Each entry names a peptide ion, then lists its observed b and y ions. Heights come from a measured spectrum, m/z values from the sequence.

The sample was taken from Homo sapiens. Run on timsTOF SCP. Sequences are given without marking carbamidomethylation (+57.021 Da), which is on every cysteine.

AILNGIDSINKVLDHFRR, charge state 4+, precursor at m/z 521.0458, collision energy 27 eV
308.177 100 y4++
331.220 34 y2+
478.288 27 y3+
535.815 45 y8++
592.836 64 y9++
615.347 80 y4+
649.378 82 y10++
692.894 90 y11++
750.408 86 y12++
806.950 41 y13++
835.460 61 y14++
843.458 10 y6+
892.482 84 y15++

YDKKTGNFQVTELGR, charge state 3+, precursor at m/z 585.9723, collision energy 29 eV
279.098 21 b2+
288.161 28 y5++
337.695 37 y6++
345.224 38 y3+
404.203 31 b7++
407.193 19 b3+
474.267 40 y4+
475.259 20 y8++
477.738 32 b8++
532.280 25 y9++
535.287 10 b4+
541.767 32 b9++
575.315 100 y5+
591.301 45 b10++
611.315 24 y11++
636.335 17 b5+
641.825 28 b11++
674.383 74 y6+
675.362 46 y12++
693.357 22 b6+
706.346 4 b12++
791.399 22 b14++
796.923 14 y14++
802.442 30 y7+
807.400 24 b7+
954.468 16 b8+
1082.526 21 b9+
1120.575 11 y10+
1181.595 10 b10+

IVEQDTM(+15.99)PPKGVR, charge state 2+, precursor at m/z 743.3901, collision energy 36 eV
331.209 71 y3+
470.261 96 b4+
556.357 68 y5+
653.409 28 y6+
800.445 64 y7+
901.492 25 y8+
930.424 14 b8+
1016.519 100 y9+
1144.578 57 y10+
1273.620 24 y11+

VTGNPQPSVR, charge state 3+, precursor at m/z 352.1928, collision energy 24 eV
342.195 100 y6++
372.188 48 b4+
399.217 59 y7++
427.728 67 y8++
469.241 40 b5+
694.352 34 b7+
781.384 52 b8+